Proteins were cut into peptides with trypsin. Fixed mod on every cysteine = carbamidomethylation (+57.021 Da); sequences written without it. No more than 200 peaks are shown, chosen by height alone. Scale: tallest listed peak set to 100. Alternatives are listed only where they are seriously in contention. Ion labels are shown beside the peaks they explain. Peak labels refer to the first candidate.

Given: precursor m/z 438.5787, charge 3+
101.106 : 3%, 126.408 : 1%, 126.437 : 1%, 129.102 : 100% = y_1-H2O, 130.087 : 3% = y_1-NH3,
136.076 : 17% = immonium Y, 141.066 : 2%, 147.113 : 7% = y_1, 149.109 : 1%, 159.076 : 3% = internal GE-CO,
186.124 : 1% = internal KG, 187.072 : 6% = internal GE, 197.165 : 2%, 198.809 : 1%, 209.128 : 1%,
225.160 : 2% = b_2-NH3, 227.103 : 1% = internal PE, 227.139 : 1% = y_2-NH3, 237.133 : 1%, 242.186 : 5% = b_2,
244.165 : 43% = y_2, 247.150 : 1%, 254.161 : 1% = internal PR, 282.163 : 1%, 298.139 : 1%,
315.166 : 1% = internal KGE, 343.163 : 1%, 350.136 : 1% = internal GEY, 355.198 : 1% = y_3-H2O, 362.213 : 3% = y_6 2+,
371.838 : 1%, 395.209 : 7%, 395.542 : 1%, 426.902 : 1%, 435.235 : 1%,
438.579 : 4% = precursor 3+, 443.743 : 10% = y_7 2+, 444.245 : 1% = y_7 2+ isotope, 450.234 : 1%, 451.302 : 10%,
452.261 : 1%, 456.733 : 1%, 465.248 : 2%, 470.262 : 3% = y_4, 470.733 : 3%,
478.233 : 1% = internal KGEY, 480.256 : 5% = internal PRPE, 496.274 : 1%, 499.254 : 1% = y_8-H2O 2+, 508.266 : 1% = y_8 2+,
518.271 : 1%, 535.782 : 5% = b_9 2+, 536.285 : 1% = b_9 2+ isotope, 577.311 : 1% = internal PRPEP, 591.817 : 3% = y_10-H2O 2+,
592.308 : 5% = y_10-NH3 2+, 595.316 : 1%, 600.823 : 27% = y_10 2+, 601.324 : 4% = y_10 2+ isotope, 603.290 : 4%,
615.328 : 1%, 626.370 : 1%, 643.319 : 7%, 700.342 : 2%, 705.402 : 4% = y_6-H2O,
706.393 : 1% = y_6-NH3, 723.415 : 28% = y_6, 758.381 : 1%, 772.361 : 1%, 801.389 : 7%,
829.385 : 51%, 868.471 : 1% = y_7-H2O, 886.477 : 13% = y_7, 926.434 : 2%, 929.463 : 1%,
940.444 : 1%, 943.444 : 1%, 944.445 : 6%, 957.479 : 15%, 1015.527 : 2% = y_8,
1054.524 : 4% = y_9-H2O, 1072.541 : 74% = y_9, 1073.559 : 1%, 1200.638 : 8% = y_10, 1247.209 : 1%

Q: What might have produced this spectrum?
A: LKGEYPRPEPK 0.99

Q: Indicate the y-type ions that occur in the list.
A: y1, y2, y4, y6, y7, y8, y9 and y10.

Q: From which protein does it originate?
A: N-acetyltransferase domain-containing protein (SMACR_02751, A0A8S8ZFQ5), residues 112 to 122.

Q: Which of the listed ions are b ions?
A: b2 and b9.

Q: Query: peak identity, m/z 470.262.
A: m/z 470.262 represents y_4, namely the last 4 residues (PEPK), charge 1+.